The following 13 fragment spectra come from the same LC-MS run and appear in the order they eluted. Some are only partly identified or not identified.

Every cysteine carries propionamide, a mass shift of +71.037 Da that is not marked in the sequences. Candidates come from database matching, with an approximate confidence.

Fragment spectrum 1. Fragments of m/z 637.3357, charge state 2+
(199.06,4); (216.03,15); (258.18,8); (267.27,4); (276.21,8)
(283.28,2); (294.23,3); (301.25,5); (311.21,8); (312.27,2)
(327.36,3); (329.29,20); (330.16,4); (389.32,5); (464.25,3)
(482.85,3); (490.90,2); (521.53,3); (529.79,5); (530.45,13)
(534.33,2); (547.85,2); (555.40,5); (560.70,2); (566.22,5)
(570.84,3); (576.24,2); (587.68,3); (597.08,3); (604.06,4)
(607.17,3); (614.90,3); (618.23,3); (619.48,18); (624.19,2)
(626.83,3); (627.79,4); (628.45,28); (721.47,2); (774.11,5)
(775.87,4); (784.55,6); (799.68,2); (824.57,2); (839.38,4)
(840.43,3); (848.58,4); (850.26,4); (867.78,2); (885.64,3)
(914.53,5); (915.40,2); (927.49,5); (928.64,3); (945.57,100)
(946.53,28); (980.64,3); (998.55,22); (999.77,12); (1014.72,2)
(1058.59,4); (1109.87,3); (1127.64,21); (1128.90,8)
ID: NTLPTKETIEQ
Confidence: high, 99%
Competing matches: nothing close
Chemical formula: C54H92N14O21; Mass error: +0.5 ppm; Protein's organism: Homo sapiens; Termini: one end was not made by the enzyme
Annotated peaks: 945.57 y8, 946.53 y8 iso1, 628.45 p-H2O++, 998.55 b9, 1127.64 b10, 329.29 b3, 619.48 y5, 216.03 b2, 311.21 b3-H2O, 258.18 y2-H2O, 276.21 y2, 784.55 b7, 389.32 y3, 927.49 y8-H2O, 301.25 a3, 848.58 y7, 199.06 b2-NH3, 1058.59 y9, 885.64 b8, 980.64 b9-H2O

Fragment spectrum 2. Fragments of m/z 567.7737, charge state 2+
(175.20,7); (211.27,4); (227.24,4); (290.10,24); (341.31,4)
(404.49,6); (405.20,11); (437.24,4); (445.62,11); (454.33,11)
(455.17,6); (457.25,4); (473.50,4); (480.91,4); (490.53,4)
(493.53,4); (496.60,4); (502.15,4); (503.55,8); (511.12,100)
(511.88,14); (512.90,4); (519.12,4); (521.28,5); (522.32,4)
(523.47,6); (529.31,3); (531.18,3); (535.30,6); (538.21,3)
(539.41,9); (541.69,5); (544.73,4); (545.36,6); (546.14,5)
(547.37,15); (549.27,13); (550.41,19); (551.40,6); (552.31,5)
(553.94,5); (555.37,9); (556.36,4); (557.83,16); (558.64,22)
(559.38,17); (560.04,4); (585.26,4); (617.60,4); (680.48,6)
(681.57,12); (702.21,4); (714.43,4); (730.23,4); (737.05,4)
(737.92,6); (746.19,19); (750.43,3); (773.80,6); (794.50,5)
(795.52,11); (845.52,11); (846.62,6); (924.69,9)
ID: LPENLYN(+0.98)DR
Confidence: fairly high, 90%
Competing matches: LPEN(+0.98)LYNDR [very low, 5%]
Same sequence; the site is what is uncertain.
Chemical formula: C49H75N13O18; Mass error: -2.2 ppm; Protein's organism: Homo sapiens
Annotated peaks for the first candidate: 511.12 y8++, 290.10 y2, 558.64 p-H2O++, 550.41 b5-NH3 or y4-H2O, 549.27 b5-H2O, 681.57 y5, 845.52 b7, 405.20 y3, 454.33 b4, 795.52 y6, 539.41 a5, 924.69 y7, 175.20 y1, 846.62 b7 iso1, 437.24 b4-NH3, 211.27 b2

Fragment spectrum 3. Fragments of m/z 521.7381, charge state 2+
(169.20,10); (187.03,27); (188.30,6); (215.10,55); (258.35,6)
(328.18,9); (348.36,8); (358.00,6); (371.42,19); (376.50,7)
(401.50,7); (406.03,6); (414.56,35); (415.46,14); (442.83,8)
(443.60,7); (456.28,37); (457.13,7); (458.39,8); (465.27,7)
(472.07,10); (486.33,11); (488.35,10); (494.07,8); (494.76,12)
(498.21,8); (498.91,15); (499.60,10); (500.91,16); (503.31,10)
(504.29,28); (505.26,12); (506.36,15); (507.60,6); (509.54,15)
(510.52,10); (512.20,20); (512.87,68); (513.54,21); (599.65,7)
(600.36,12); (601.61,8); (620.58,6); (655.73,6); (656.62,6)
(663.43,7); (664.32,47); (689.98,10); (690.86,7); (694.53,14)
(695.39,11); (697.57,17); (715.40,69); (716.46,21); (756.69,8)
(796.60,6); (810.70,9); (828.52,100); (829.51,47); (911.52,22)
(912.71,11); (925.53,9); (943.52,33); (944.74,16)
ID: VDIDDHTDL
Confidence: high, 99%
Competing matches: nothing close
Chemical formula: C43H67N11O19; Mass error: +0.2 ppm; Protein's organism: Homo sapiens; Termini: one end was not made by the enzyme
Annotated peaks: 828.52 y7, 715.40 y6, 512.87 p-H2O++, 215.10 b2, 829.51 y7 iso1, 456.28 b8++, 943.52 y8, 911.52 b8, 716.46 y6 iso1, 600.36 y5, 912.71 b8 iso1, 925.53 y8-H2O, 328.18 b3, 348.36 y3

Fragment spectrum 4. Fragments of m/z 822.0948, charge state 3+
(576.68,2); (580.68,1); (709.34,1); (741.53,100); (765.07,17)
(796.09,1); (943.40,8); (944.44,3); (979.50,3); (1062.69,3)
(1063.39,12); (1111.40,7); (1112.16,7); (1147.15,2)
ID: ATAPPAAPAGEGGPPAPPPNLTSNRR
Confidence: low, 60%
Competing matches: nothing close
Annotated peaks: 741.53 y23+++, 765.07 y24+++, 943.40 y19++, 1111.40 y23++, 1062.69 y22++, 576.68 y10++

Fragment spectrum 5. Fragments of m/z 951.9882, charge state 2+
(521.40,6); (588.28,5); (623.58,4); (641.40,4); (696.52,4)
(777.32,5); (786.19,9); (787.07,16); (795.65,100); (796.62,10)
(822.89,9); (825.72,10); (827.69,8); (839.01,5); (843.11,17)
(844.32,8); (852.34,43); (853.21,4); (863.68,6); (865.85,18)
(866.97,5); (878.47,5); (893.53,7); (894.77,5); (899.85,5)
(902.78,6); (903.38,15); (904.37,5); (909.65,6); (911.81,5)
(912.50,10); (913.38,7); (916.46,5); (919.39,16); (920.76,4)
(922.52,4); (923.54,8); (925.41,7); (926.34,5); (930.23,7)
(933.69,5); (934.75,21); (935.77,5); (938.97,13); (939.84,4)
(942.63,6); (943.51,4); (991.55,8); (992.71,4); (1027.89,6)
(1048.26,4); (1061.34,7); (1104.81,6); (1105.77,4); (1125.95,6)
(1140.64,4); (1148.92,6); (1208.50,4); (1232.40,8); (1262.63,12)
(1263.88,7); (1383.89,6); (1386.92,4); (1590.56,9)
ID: TVLPTEGTLQENVSEASK
Confidence: fairly high, 85%
Competing matches: nothing close
Chemical formula: C80H135N21O32; Mass error: +1.9 ppm; Protein's organism: Homo sapiens; Termini: one end was not made by the enzyme
Annotated peaks: 795.65 y15++, 852.34 y16++, 843.11 y16-H2O++, 1262.63 y12, 912.50 b9, 991.55 y9, 913.38 b9 iso1, 521.40 y5, 641.40 b6, 696.52 y13++, 992.71 y9 iso1

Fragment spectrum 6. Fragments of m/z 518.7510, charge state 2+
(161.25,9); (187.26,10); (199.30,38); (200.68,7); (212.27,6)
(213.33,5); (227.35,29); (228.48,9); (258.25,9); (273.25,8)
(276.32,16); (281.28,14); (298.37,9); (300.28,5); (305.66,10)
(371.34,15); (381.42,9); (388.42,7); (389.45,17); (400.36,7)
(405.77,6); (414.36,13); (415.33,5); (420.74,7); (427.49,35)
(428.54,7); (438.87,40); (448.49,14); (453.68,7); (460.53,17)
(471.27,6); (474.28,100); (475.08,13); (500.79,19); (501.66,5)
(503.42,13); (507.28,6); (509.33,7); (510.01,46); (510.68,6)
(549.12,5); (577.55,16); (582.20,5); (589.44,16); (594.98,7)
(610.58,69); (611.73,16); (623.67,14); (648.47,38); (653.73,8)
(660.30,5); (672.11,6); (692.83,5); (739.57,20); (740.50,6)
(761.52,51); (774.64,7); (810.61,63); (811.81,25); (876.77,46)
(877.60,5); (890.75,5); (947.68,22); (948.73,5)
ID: TAFQEALDAA
Confidence: high, 99%
Competing matches: nothing close
Chemical formula: C45H69N11O17; Mass error: +0.2 ppm; Protein's organism: Homo sapiens; Termini: one end was not made by the enzyme
Annotated peaks: 761.52 b7, 510.01 p-H2O++, 876.77 b8, 648.47 b6, 947.68 b9, 460.53 y5, 389.45 y4, 577.55 b5, 589.44 y6, 276.32 y3, 371.34 y4-H2O, 448.49 b4, 258.25 y3-H2O, 161.25 y2, 877.60 b8 iso1, 948.73 b9 iso1

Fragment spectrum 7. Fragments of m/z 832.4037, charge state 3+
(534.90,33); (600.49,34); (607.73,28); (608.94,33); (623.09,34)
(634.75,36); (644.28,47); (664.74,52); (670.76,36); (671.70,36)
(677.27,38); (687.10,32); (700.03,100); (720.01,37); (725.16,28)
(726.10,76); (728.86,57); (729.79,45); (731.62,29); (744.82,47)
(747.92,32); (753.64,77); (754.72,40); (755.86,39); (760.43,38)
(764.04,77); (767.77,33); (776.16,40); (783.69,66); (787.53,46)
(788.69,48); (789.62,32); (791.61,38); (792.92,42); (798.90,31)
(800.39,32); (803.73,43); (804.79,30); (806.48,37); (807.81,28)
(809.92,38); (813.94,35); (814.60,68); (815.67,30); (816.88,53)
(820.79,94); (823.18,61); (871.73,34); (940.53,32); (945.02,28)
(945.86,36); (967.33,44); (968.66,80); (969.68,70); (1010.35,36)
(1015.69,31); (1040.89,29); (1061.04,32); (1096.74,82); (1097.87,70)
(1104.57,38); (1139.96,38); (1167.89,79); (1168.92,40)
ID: LSELDDRADALQ(+0.98)AGASQFETSAAK
Confidence: very low, 30%
Competing matches: nothing close
Annotated peaks: 1096.74 y11, 968.66 y9, 1167.89 y12, 753.64 y7, 1097.87 y11 iso1, 754.72 y7 iso1, 1168.92 y12 iso1, 1139.96 b22++, 945.86 b18++, 1010.35 b19++, 1015.69 b9, 807.81 b16++

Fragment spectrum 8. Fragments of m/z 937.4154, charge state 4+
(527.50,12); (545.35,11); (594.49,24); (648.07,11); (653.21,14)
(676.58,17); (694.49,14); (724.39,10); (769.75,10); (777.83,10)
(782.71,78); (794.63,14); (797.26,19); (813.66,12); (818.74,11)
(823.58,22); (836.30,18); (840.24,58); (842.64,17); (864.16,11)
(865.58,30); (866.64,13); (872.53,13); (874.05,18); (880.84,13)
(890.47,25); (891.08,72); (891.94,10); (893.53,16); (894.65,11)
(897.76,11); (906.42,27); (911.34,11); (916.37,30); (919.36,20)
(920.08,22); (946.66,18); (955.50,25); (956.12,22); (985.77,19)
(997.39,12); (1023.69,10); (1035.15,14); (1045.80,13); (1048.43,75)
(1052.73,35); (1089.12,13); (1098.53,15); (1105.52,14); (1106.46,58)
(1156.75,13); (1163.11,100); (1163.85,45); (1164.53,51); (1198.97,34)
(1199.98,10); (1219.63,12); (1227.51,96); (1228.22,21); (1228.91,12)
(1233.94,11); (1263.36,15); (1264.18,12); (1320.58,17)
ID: ASAGHAVSIAQDDAGADDWETDPDFVN(+0.98)DVSEKEQR
Confidence: low, 60%
Competing matches: ASAGHAVSIAQDDAGADDWETDPDFVNDVSEKEQ(+0.98)R [very low, 25%]
Same sequence; the site is what is uncertain.
Protein's organism: Homo sapiens
Annotated peaks for the first candidate: 1163.11 y19++, 1227.51 y21++, 782.71 y13++, 1048.43 y17++, 840.24 y14++, 1198.97 y20++ or b24++, 865.58 b10, 920.08 b19++, 676.58 b15++ or y11++, 1035.15 b21++, 1105.52 y9 or y18++, 866.64 b10 iso1, 648.07 b14++

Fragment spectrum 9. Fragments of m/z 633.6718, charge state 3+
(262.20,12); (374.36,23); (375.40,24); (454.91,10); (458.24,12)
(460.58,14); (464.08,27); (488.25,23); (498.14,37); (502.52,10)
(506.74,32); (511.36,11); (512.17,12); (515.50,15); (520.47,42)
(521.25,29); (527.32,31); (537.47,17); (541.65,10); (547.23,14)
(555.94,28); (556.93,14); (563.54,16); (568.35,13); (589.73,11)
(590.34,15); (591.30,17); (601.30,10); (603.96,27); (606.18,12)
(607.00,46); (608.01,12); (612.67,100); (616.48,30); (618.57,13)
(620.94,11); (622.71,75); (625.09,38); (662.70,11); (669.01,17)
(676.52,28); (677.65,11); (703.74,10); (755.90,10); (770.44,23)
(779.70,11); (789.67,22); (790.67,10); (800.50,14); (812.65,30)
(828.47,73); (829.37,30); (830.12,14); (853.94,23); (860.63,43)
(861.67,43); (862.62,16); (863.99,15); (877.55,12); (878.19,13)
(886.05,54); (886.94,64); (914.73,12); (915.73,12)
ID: KN(+0.98)GGLGHM(+15.99)NIALLSDLTK
Confidence: medium, 80%
Competing matches: KNGGLGHM(+15.99)N(+0.98)IALLSDLTK [very low, 10%]
Same sequence; the site is what is uncertain.
Protein's organism: Homo sapiens
Annotated peaks for the first candidate: 612.67 b12++, 828.47 y16++, 886.05 y17++, 860.63 y8, 520.47 b10++, 555.94 b11++, 676.52 y6, 464.08 b9++, 789.67 y7, 669.01 b13++, 563.54 y5, 511.36 b6-NH3 or b10-H2O++, 677.65 y6 iso1, 790.67 y7 iso1

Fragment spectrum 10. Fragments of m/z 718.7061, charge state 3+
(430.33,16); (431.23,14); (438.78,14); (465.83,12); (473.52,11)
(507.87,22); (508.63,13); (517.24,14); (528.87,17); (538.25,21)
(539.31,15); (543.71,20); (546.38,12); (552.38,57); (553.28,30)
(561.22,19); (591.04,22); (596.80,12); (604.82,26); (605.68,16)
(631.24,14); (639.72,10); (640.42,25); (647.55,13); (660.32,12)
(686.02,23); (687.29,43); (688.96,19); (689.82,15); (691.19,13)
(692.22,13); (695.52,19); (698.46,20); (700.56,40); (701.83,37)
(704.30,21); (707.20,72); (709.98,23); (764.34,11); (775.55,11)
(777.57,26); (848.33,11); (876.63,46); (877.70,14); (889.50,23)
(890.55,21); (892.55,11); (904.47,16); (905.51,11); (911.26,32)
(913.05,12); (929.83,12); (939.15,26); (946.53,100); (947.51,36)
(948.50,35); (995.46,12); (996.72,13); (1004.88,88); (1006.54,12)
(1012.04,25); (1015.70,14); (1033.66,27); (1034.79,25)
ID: NAIHDILVSSASGNSN(+0.98)ELALK
Confidence: low, 45%
Competing matches: NAIHDILVSSASGN(+0.98)SNELALK [low, 40%]
Same sequence; the site is what is uncertain.
Protein's organism: Homo sapiens
Annotated peaks for the first candidate: 946.53 y9, 1004.88 b20++, 552.38 b11-H2O++ or y11++, 876.63 b8, 947.51 y9 iso1, 1033.66 y10, 777.57 b7, 889.50 y8, 877.70 b8 iso1, 775.55 y7

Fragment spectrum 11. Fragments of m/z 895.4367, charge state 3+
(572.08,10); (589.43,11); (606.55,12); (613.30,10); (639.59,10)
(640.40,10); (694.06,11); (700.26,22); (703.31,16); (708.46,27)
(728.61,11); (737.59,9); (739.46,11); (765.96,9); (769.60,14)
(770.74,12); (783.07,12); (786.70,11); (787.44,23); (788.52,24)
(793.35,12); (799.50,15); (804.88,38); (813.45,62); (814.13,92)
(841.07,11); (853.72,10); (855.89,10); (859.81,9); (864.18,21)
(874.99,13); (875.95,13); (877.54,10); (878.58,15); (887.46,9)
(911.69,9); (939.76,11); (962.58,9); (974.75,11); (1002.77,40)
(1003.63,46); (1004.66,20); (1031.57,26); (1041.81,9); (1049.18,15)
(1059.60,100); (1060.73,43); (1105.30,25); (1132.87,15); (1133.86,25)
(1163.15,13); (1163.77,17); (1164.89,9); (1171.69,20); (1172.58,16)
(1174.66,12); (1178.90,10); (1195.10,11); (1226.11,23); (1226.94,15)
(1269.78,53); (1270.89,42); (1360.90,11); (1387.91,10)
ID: ENVPENSRPATGYPLPPQIFNESQ
Confidence: fairly high, 85%
Competing matches: nothing close
Chemical formula: C118H178N32O40; Mass error: +0.2 ppm; Protein's organism: Homo sapiens; Termini: one end was not made by the enzyme
Annotated peaks: 1059.60 y9, 813.45 b15++, 1269.78 y11 or b23++, 1060.73 y9 iso1, 708.46 b13++, 1226.11 b22++, 1171.69 y21++, 974.75 b18++, 962.58 y8, 737.59 y6

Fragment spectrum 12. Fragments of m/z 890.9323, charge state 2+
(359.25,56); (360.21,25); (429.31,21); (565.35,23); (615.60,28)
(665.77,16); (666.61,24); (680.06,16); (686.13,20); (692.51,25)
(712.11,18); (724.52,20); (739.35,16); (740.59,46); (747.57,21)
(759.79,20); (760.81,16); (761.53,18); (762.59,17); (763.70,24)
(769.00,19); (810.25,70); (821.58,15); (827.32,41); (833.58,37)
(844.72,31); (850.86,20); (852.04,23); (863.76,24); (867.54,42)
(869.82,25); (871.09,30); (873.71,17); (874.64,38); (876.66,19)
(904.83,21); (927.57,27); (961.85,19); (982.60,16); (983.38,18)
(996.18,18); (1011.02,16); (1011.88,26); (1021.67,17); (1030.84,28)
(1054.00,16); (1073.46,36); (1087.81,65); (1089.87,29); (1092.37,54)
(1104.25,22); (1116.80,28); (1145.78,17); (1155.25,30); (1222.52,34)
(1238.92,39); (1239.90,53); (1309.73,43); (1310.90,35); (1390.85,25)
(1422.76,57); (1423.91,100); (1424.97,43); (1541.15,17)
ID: GSM(+15.99)VGPFQEAAFALPVSG
Confidence: low, 50%
Competing matches: nothing close
Annotated peaks: 1422.76 b14, 359.25 y4, 1309.73 b13, 1238.92 b12, 1310.90 b13 iso1, 1089.87 y11, 692.51 b7, 1390.85 y14, 961.85 y10, 761.53 y8

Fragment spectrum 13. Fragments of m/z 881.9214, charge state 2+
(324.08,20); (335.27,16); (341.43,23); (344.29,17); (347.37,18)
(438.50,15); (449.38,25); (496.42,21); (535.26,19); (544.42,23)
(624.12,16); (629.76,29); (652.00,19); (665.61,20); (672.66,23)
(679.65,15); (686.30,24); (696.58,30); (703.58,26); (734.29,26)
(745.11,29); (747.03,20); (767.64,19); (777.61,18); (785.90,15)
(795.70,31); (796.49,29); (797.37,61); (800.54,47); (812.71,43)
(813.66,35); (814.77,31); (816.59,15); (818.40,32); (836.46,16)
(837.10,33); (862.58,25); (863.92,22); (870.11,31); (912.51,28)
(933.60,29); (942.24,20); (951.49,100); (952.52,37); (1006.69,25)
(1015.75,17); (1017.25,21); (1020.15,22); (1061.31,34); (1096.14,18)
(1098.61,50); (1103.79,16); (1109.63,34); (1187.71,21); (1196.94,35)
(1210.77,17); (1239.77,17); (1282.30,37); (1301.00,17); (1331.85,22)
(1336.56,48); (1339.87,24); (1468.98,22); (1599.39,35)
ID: LPGLLGNFPGPFEEEM(+15.99)
Confidence: low, 55%
Competing matches: nothing close
Annotated peaks: 951.49 y8, 797.37 y6, 1098.61 y9, 812.71 b8, 952.52 y8 iso1, 1339.87 b13, 1468.98 b14, 665.61 b7, 535.26 y4-H2O, 1210.77 b12, 836.46 y7-H2O

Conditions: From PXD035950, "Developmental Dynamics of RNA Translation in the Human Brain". Sample from Homo sapiens. Recorded for this sample: material: neurons. Protein cleavage by trypsin. Instrument and fragmentation method: LTQ Orbitrap Velos, CID. Fragment tolerance: 0.5 m/z.